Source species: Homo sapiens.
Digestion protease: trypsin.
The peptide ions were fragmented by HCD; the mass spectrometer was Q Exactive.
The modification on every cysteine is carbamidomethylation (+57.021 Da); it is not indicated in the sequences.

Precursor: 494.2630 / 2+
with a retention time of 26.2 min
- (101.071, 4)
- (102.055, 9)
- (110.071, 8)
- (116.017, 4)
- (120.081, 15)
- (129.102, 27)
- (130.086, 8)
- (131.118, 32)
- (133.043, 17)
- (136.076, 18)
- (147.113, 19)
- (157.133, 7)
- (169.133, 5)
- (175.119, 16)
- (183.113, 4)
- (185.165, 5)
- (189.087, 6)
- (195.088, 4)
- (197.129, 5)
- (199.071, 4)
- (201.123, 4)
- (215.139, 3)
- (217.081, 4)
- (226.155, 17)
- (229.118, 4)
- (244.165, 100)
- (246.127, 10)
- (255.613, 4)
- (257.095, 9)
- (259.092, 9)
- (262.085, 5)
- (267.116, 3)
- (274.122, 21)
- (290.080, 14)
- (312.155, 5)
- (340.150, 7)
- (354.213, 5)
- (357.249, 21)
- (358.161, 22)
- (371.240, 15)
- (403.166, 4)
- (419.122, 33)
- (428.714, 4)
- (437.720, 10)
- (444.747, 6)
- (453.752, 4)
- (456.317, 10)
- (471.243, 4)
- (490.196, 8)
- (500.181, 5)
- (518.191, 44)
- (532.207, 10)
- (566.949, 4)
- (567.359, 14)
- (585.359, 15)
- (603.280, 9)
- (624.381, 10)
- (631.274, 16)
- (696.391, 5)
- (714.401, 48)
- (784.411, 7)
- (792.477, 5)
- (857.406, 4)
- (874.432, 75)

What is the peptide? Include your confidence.
ICQ[+0.9840]EVLPK
Estimated probability: 0.99

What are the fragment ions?
147.11: y1, 244.17: y2, 357.25: y3, 456.32: y4, 585.36: y5, 714.40: y6, 874.43: y7, 437.72: y7++, 274.12: b2, 403.17: b3, 532.21: b4, 631.27: b5, 129.10: y1-H2O, 130.09: y1-NH3, 226.16: y2-H2O, 696.39: y6-H2O, 857.41: y7-NH3, 428.71: y7-H2O++, 246.13: a2, 603.28: a5, 201.12: int. EV-CO, 229.12: int. EV, 259.09: int. Q[+0.9840]E, 262.09: int. CQ[+0.9840]-CO, 290.08: int. CQ[+0.9840], 340.15: int. Q[+0.9840]EV-H2O, 358.16: int. Q[+0.9840]EV, 419.12: int. CQ[+0.9840]E, 471.24: int. Q[+0.9840]EVL, 518.19: int. CQ[+0.9840]EV, 102.06: E immonium, 133.04: C(cam) immonium

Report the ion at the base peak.
Ion y2 is the peak at m/z 244.165: the last 2 residues (PK), charge 1+.

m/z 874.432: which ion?
That peak, m/z 874.432, is y7: the last 7 residues (CQEVLPK), charge 1+.